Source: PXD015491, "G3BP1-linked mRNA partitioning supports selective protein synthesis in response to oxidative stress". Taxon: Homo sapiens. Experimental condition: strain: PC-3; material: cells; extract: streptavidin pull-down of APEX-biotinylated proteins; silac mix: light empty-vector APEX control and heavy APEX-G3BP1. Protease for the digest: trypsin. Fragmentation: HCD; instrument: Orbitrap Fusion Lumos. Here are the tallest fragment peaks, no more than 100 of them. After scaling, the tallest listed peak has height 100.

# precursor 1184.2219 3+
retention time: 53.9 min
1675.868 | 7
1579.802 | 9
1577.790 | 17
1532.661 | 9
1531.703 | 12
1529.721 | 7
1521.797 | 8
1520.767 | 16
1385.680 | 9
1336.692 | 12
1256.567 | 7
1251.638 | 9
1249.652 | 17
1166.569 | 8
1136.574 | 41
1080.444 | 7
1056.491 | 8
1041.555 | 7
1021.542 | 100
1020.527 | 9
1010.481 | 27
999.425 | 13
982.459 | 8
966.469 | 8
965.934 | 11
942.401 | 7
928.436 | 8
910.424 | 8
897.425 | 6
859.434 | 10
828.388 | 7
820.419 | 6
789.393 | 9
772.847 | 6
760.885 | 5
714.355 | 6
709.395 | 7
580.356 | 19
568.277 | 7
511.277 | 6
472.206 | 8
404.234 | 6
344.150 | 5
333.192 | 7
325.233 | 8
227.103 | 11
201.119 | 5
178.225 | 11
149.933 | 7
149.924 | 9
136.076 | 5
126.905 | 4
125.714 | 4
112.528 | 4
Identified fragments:
y3 +GLK[Label:13C(6)15N(2)]	325.233
y6 +GPT	580.356
y7 +E	709.395
y10 +PSQ	1021.542
y10^2	511.277
y11 +D	1136.574
y12 +L	1249.652
y13 +S	1336.692
y15 +PS	1520.767
y15^2	760.885
y16 +G	1577.790
y16^2	789.393
y18^2 +SE	897.425
y20^2 +PE	1010.481
b3 +EVD	344.150
b9	928.436
b10 +Q	1056.491
b14	1531.703
y8-NH3	820.419
b9-H2O	910.424
int. PE	227.103
int. PSTGE	472.206
Best candidate: EVDPSTGELQSLQM[Oxidation]PESEGPSSLDPSQEGPTGLK[Label:13C(6)15N(2)], strong
Calculated mass: 3549.6396 Da; Bond coverage: 14 of 33; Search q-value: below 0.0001; Source protein: Sequestosome-1 (SQSTM1, Q13501); Location: 345-378; Species: Homo sapiens